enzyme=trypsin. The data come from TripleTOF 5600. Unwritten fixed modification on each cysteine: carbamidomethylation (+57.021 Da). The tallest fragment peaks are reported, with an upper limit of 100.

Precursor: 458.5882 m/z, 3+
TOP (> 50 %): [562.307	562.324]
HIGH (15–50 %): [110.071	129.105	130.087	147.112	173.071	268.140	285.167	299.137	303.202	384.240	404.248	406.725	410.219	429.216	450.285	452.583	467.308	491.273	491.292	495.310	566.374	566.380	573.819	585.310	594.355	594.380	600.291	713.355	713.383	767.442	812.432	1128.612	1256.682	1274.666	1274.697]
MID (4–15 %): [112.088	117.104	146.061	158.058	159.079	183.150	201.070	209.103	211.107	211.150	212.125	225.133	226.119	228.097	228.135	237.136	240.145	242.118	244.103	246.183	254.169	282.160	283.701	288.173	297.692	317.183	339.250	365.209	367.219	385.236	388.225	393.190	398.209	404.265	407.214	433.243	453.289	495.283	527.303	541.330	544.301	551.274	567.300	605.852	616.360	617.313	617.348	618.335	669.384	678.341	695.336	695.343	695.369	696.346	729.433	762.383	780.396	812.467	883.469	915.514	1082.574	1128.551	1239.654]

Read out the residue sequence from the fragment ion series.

At charge 3+, a precursor m/z of 458.5882 gives a neutral mass of 1372.743 Da.

y series (read from the C-terminus; start 19.018, water plus a proton):
y1 147.112: +128.094 = K
y2 246.183: +99.071 = V
y3 303.202: +57.019 = G
y4 404.248: +101.046 = T
y5 491.273: +87.025 = S
y6 562.324: +71.051 = A
y(n) 780.396: +218.072 = a gap consistent with A + M(+15.99), or M + S
y(n) 1274.697: +494.301 = a gap, not read here
From the final y ion to the whole peptide (MH+): 99.05 = V

b series | from N-terminus | start H+ (1.007):
b2 228.135: +227.128 = a gap consistent with A + R, or L/I + N, or Q + V
b3 384.240: +156.105 = R
b5 594.380: +210.140 = a gap consistent with L/I + P
b(n) 812.432: +218.052 = a gap, not read here
b(n) 883.469: +71.037 = A
b(n) 1128.551: +245.082 = a gap consistent with M + N
What is left from the last b ion to MH+ less water: 227.19 = a gap, not read here

Joining the ladders at b 228.135 and y 1274.697: 128.07 = Q

Sequence with mass gaps: VQR<gap 210.140><gap 218.052>ASTGVK.

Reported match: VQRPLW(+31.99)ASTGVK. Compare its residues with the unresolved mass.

Gap 210.140 -> PL (210.137)
Gap 218.052 -> W(+31.99) (218.069)
Calculated mass 1372.746 Da; observed 1372.743 Da.

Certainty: 0.90
Explained peaks: 112.088 -> R-17 immonium | 129.105 -> y1-18 | 130.087 -> y1-17 | 147.112 -> y1 | 211.107 -> b2-17 | 228.135 -> b2 | 237.136 -> y5-18(2+) | 246.183 -> y2 | 297.692 -> b5(2+) | 303.202 -> y3 | 367.219 -> b3-17 | 384.240 -> b3 | 398.209 -> b6-17(2+) | 404.248 -> y4 | 406.725 -> b6(2+) | 429.216 -> internal-PLW(+31.99) | 433.243 -> b7-18(2+) | 452.583 -> precursor-18(3+) | 491.273 -> y5 | 495.310 -> internal-QRPL | 544.301 -> y6-18 | 562.324 -> y6 | 566.380 -> a5 | 573.819 -> y10(2+) | 585.310 -> internal-RPLW(+31.99) | 594.380 -> b5 | 762.383 -> y7-18 | 780.396 -> y7 | 812.432 -> b6 | 883.469 -> b7 | 1128.551 -> b10 | 1128.612 -> y10-18 | 1256.682 -> y11-18 | 1274.697 -> y11